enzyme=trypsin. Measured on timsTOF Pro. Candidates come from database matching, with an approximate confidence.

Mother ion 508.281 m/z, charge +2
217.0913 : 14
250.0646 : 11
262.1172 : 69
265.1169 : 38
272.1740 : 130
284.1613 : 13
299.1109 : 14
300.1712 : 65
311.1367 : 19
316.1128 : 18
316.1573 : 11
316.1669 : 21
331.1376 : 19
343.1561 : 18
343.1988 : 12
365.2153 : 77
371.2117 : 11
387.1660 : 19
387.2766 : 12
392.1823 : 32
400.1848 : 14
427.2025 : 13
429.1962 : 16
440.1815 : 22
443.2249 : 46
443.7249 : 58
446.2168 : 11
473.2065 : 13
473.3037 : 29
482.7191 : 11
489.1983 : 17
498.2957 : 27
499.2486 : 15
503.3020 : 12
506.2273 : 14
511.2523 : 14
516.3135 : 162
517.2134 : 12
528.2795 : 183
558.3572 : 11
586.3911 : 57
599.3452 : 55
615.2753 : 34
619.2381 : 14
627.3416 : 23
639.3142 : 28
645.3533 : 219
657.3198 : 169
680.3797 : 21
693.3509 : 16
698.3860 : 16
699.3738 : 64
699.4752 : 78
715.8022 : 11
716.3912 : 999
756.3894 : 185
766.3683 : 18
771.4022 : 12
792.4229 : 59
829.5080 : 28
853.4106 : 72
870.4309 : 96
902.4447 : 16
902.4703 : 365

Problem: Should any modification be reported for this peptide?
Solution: No, none to report.

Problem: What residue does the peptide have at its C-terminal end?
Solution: R, that is, arginine.

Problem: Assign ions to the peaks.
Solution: 387.28 -> y3, 516.31 -> y4, 645.35 -> y5, 716.39 -> y6, 902.47 -> y7, 300.17 -> b2, 371.21 -> b3, 498.30 -> y4-H2O, 627.34 -> y5-H2O, 698.39 -> y6-H2O, 699.37 -> y6-NH3, 443.22 -> y7-NH3^2, 272.17 -> a2, 387.17 -> int(WAE), 429.20 -> int(AEEV)

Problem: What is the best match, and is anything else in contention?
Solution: IWAEEVIR (confidence 99%)

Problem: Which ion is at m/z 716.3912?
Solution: The peak at m/z 716.3912 is assigned to y6, which represents the last 6 residues (AEEVIR), charge 1+.

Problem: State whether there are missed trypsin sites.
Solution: No missed cleavages.